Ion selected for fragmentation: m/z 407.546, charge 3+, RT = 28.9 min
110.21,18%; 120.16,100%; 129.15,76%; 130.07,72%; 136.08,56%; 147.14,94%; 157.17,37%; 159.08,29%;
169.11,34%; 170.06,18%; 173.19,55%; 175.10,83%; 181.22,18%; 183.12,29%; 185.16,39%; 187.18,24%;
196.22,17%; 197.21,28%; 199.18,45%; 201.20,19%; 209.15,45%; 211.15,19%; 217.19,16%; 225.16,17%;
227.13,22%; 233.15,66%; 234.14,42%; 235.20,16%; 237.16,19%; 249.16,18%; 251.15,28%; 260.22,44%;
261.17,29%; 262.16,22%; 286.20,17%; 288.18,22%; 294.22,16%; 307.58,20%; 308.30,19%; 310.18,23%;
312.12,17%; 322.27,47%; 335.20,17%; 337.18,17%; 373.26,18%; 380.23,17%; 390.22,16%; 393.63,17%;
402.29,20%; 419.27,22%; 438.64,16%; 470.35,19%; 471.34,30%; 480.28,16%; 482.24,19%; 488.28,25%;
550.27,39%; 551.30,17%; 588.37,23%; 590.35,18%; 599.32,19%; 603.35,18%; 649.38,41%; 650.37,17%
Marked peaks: 175.10 y1+ +R | 322.27 y2+ +F | 419.27 y3+ +P | 550.27 y4+ +M | 649.38 y5+ +V | 393.63 y6++ +H | 157.17 y1-H2O+ | 233.15 a2+ | 110.21 immonium H | 120.16 immonium F | 551.30 y4+ M+1 | 650.37 y5+ M+1
Peptide candidates:
1. IFSSHVMPFR, probability 0.99
Modified residues: none
Chemical formula: C57H85N15O13S
Explained intensity: 26%
Cleavages seen: 6 of 9
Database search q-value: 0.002
Species: Escherichia coli
Order taken from the database: I1-S4

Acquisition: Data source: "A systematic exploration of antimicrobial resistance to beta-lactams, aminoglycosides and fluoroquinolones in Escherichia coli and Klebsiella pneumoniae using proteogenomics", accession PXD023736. This sample is of Escherichia coli origin. Clinical Escherichia coli and Klebsiella pneumoniae isolates were profiled by whole genome sequencing, broth microdilution susceptibility testing and shotgun proteomics to see which antimicrobial resistance proteins can be detected by LC-MS/MS and explain resistance to beta-lactams, aminoglycosides and fluoroquinolones. Protein abundances, including porins, were compared between resistant and susceptible isolates. Sample conditions: material: cell pellet; medium: Mueller-Hinton II broth; time: overnight culture. Protease: trypsin. Setup: Orbitrap Fusion Lumos, HCD. Fragment masses are of low resolution, good to about 0.5 m/z.